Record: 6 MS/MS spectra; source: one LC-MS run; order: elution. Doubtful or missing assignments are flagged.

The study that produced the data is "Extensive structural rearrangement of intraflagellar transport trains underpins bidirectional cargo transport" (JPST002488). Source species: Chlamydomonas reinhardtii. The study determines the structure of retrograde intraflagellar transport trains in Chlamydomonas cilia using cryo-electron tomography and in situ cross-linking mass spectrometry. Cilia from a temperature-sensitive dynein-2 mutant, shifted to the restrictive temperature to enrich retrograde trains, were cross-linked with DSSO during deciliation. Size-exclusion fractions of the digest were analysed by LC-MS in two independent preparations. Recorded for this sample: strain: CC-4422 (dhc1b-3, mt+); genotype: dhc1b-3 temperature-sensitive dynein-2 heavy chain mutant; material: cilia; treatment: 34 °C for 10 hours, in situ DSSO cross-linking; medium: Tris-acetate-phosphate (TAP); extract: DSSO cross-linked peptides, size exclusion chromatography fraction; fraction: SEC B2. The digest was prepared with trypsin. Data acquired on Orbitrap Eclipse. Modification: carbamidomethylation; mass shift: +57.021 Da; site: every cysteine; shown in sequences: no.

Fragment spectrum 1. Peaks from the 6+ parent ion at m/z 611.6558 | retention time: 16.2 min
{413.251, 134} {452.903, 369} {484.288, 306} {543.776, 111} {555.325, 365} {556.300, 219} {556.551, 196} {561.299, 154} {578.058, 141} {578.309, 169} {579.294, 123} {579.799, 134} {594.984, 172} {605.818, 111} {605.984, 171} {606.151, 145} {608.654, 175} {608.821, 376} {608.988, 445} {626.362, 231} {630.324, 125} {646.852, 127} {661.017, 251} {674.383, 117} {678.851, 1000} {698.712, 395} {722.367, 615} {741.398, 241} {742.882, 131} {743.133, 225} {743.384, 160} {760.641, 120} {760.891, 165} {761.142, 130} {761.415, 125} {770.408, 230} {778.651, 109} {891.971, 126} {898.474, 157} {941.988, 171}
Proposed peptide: KAAAAAAAAGAAHAAKNEHVPTLQSPTLM(+15.99)HSLGTLDR - good, 90%
PTMs: oxidation on M29 | Precursor mass error: +0.2 ppm | Share of listed intensity explained: 73% | Bond coverage: 15 of 36 | From protein: Uncharacterized protein (CHLRE_12g536550v5, A8IVI0) | Precursor neutral mass: 3663.891 Da
What each peak is:
678.851 y12++
722.367 y13++
608.988 precursor-NH3^6 M+1
698.712 b23+++
608.821 precursor-NH3^6
452.903 y12+++
555.325 b7+
484.288 b6+
661.017 b22+++
741.398 b24+++
626.362 b8+
770.408 b25+++
608.654 precursor-H2O^6
594.984 b20+++
941.988 y17++
898.474 y8+
561.299 y5+
413.251 b5+
579.799 y10++
646.852 y12-CH4SO++
891.971 b20++
761.415 y7+
630.324 y11++
674.383 y6+

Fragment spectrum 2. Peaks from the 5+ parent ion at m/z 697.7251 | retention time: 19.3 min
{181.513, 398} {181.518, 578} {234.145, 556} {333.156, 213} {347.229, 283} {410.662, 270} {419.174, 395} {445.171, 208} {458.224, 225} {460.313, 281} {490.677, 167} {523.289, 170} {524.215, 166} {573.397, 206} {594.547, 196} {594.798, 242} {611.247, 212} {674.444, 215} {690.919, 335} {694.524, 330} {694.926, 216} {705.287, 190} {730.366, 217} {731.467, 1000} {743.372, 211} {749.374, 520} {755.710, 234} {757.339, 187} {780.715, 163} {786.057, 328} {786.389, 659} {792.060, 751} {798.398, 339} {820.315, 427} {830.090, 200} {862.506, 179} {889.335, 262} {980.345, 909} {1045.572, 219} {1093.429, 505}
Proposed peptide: KEAESCDCLQGFQVCHSLGGGTGSGMGTLLISK - good, 90%
PTMs: only the fixed ones | Precursor mass error: +0.0 ppm | Share of listed intensity explained: 47% | Bond coverage: 13 of 32 | From protein: Tubulin beta-1/beta-2 chain (TUBB1, P04690) | Precursor neutral mass: 3483.589 Da
What each peak is:
731.467 y7+
980.345 b8+
234.145 y2+
1093.429 b9+
820.315 b7+
347.229 y3+
460.313 y4+
410.662 b7++
458.224 b4+
1045.572 y11-H2O+
674.444 y6+
333.156 int. QGF
611.247 b10++
573.397 y5+
705.287 b6+
862.506 y8+
523.289 y11-H2O++
490.677 b8++

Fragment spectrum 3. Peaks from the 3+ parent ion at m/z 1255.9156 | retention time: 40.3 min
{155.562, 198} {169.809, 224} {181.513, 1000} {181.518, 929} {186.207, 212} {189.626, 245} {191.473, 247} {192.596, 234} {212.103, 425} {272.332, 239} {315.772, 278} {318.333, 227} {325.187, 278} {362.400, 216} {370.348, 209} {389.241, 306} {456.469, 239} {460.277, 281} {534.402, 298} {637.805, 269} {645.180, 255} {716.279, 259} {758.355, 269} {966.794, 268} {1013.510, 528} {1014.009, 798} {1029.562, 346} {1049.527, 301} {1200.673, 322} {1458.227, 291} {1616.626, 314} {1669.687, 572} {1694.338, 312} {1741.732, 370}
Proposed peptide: AKYGQDACNVGDEGGFAPNIGSNDEGLNLVNEAIEK - tentative, 60%
Precursor neutral mass: 3764.725 Da
What each peak is:
1014.009 y19++ M+1
1669.687 b16+
1013.510 y19++
1029.562 y9+
389.241 y3+
460.277 y4+

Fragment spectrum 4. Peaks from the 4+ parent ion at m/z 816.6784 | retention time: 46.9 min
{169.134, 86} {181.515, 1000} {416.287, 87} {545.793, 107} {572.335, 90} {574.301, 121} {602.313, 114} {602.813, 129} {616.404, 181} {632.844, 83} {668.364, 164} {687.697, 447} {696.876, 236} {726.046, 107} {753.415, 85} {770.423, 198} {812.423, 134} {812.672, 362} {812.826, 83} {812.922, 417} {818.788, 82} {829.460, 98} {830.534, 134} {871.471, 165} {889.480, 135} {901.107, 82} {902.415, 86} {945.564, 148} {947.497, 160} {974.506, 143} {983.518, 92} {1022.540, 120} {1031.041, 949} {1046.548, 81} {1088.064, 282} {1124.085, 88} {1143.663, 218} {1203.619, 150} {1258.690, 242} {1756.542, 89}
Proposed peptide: KQGM(+15.99)LPVTFANPADYDKIDPTDTISIVGLK - good, 90%
PTMs: oxidation on M4 | Precursor mass error: +1.5 ppm | Share of listed intensity explained: 60% | Bond coverage: 12 of 29 | From protein: Aconitate hydratase, mitochondrial (CHLRE_01g042750v5, A0A2K3E7I5) | Precursor neutral mass: 3262.684 Da
What each peak is:
1031.041 y19++
687.697 y19+++
812.922 precursor-NH3++++ M+2
812.672 precursor-NH3++++ M+1
1088.064 y20++
1258.690 y12+
1143.663 y11+
770.423 b7+
616.404 y6+
871.471 b8+
1203.619 b11+
945.564 y9+
889.480 y16++
812.423 precursor-NH3++++
830.534 y8+
602.813 b11++ M+1
574.301 b5+
602.313 b11++
572.335 y11++
416.287 y4+

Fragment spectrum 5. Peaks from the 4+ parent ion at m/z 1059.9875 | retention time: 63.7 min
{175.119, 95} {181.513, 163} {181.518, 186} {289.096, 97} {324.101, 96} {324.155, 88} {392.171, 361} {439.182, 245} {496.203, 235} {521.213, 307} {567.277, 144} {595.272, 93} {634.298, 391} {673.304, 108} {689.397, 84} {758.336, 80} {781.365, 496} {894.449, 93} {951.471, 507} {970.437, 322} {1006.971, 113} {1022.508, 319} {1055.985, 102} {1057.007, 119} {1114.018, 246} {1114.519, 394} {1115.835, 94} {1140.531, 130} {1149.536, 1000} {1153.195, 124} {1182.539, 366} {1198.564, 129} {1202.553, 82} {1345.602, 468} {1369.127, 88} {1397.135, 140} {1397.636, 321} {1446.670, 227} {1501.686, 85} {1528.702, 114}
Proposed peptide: IPIDHIDFDFEVRDGAGDVDAPPEDGVYCAGLFLEGCR - good, 90%
PTMs: only the fixed ones | Precursor mass error: +0.1 ppm | Share of listed intensity explained: 84% | Bond coverage: 16 of 37 | Precursor neutral mass: 4235.921 Da
What each peak is:
1149.536 b21++
951.471 y8+
781.365 y6+
1345.602 y11+
1114.519 b20++ M+1
634.298 y5+
1182.539 y10+
392.171 y3+
970.437 y17++
1397.636 b26++ M+1
1022.508 y9+
521.213 y4+
1114.018 b20++
439.182 int. PPED
496.203 int. PPEDG
1446.670 b27++
1397.135 b26++
1140.531 b21-H2O++
1006.971 b18++
673.304 y11++
289.096 int. CAG
324.101 int. YC
175.119 y1+
595.272 int. PPEDGV
894.449 y7+
324.155 int. PPE
1501.686 y13+
689.397 b6+

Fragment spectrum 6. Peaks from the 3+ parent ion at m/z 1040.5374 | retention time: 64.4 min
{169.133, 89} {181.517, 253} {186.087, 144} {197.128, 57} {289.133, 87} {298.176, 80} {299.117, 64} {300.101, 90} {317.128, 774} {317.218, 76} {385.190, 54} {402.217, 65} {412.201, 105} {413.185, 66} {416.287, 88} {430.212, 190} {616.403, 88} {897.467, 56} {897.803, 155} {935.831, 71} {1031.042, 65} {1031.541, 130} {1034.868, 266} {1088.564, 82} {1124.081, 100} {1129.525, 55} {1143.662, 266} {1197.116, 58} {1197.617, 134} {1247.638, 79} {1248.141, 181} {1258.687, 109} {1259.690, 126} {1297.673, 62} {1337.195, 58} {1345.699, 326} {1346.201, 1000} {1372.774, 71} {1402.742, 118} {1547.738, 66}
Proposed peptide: QGMLPVTFANPADYDKIDPTDTISIVGLK - good, 90%
PTMs: none | Precursor mass error: +0.2 ppm | Share of listed intensity explained: 81% | Bond coverage: 11 of 28 | From protein: Aconitate hydratase, mitochondrial (CHLRE_01g042750v5, A0A2K3E7I5) | Precursor neutral mass: 3118.590 Da
What each peak is:
1346.201 y25++ M+1
317.128 b3+
1345.699 y25++
1034.868 precursor-NH3+++
1143.662 y11+
430.212 b4+
1248.141 y23++ M+1
186.087 b2+
1197.617 y22++ M+1
1031.541 y19++ M+1
1259.690 y12+ M+1
1258.687 y12+
412.201 b4-H2O+
300.101 b3-NH3+
169.133 int. PV-CO
416.287 y4+
616.403 y6+
289.133 a3+
298.176 int. PVT
1247.638 y23++
317.218 y3+
413.185 b4-NH3+
1031.042 y19++
402.217 a4+
299.117 b3-H2O+
1197.116 y22++
1337.195 y25-NH3++
197.128 int. PV